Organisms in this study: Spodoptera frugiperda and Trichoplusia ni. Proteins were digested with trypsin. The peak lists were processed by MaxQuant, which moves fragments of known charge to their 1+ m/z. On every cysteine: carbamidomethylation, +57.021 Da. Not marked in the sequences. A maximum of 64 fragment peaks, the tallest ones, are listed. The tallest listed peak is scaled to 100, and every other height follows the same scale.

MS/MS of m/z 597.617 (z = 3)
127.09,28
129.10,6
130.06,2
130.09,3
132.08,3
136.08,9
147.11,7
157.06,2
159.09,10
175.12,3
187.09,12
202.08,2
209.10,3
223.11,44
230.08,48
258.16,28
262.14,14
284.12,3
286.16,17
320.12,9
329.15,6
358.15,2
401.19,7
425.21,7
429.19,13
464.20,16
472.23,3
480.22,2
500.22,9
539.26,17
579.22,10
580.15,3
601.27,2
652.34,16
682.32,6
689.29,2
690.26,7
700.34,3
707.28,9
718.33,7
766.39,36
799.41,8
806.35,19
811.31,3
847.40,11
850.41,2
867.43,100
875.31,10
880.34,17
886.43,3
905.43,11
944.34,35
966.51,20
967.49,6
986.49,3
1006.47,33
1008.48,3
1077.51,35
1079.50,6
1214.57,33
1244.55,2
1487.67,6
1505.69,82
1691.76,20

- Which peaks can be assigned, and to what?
  147.11 = y1 +K; 262.14 = y2 +D; 464.20 = y4 +SN(+0.98); 579.22 = y5 +D; 707.28 = y6 +Q; 806.35 = y7 +V; 905.43 = y8 +V; 1006.47 = y9 +T; 1077.51 = y10 +A; 539.26 = y10 2+; 1214.57 = y11 +H; 1505.69 = y14 +AGY; 1691.76 = y15 +W; 286.16 = b2 +VW; 886.43 = b8; 129.10 = y1-H2O; 130.09 = y1-NH3; 690.26 = y6-NH3; 1487.67 = y14-H2O; 967.49 = b9-H2O; 258.16 = a2; 209.10 = HA internal; 429.19 = AGYH internal; 136.08 = immonium Y; 159.09 = immonium W

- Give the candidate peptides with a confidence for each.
  1. VWAGYHATVVQDSN(+0.98)DK [98%]

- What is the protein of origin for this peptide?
  Regulator of chromosome condensation-like (LOC113505125, A0A7E5WT37, Trichoplusia ni), residues 251 to 266.